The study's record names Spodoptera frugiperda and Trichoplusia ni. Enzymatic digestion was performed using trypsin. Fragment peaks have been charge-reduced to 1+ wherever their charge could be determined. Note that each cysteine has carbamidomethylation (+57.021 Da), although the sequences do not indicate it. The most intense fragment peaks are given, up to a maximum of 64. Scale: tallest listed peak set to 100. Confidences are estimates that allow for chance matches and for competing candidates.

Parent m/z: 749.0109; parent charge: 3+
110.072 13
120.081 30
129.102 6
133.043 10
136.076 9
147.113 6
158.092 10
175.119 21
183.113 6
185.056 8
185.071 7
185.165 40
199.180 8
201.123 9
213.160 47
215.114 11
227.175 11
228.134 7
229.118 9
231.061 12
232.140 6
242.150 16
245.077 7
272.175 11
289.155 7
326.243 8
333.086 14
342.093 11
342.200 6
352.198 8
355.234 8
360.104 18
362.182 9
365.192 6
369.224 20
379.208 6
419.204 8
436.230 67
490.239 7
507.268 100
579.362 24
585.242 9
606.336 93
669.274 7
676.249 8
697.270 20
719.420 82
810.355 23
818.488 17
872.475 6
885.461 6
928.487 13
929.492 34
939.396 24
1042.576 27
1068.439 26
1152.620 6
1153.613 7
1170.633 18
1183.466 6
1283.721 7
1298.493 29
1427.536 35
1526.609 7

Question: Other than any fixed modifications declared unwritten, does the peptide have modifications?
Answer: Yes, it has deamidation on N10.

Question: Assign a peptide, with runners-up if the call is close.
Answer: DGCLNHIEEN[Deamidated]DEVLVAGFGR [98%]

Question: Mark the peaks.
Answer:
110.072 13 Imm-H
120.081 30 Imm-F
129.102 6 ?
133.043 10 Imm-C(cam)
136.076 9 ?
147.113 6 ?
158.092 10 y_1-NH3
175.119 21 y_1
183.113 6 ?
185.056 8 ?
185.071 7 ?
185.165 40 internal VL-CO
199.180 8 ?
201.123 9 internal EV-CO
213.160 47 internal VL
215.114 11 y_2-NH3
227.175 11 ?
228.134 7 internal LN
229.118 9 internal EV
231.061 12 internal N[Deamidated]D
232.140 6 y_2
242.150 16 ?
245.077 7 internal EN[Deamidated]
272.175 11 ?
289.155 7 ?
326.243 8 ?
333.086 14 b_3
342.093 11 internal EN[Deamidated]D-H2O
342.200 6 internal EVL
352.198 8 ?
355.234 8 ?
360.104 18 internal EN[Deamidated]D
362.182 9 y_3-NH3
365.192 6 internal LNH
369.224 20 ?
379.208 6 y_3
419.204 8 y_4-NH3
436.230 67 y_4
490.239 7 y_5-NH3
507.268 100 y_5
579.362 24 ?
585.242 9 ?
606.336 93 y_6
669.274 7 a_6
676.249 8 ?
697.270 20 b_6
719.420 82 y_7
810.355 23 b_7
818.488 17 y_8
872.475 6 ?
885.461 6 ?
928.487 13 ?
929.492 34 ?
939.396 24 b_8
1042.576 27 ?
1068.439 26 b_9
1152.620 6 ?
1153.613 7 ?
1170.633 18 ?
1183.466 6 b_10
1283.721 7 ?
1298.493 29 b_11
1427.536 35 b_12
1526.609 7 b_13